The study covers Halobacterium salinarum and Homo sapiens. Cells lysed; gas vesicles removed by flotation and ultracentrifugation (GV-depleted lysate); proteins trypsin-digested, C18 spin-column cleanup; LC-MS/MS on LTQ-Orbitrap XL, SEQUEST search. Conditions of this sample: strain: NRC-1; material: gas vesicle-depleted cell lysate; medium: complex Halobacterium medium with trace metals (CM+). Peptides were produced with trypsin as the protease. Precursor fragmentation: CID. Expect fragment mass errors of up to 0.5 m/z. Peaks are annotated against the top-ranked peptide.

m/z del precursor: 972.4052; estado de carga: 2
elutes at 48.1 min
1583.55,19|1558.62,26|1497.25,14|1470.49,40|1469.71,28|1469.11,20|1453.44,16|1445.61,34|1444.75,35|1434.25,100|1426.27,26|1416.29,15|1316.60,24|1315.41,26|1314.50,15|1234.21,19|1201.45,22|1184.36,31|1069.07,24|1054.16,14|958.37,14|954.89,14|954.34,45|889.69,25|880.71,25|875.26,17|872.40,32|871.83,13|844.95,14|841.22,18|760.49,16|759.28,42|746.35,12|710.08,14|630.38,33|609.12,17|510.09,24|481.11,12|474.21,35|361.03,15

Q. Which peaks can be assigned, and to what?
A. 510.09 (y(4)), 609.12 (y(5)), 710.08 (y(6)), 746.35 (b(7)), 875.26 (b(8)), 954.34 (y(8)), 1069.07 (y(9)), 1234.21 (b(11)), 1416.29 (b(13)-H2O), 1426.27 (y(12)), 1434.25 (b(13)), 1497.25 (y(13))

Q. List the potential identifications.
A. DSMLADLEDDETVTDQF (prob. 99%)

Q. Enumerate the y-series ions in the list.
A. y4, y5, y6, y8, y9, y12 and y13.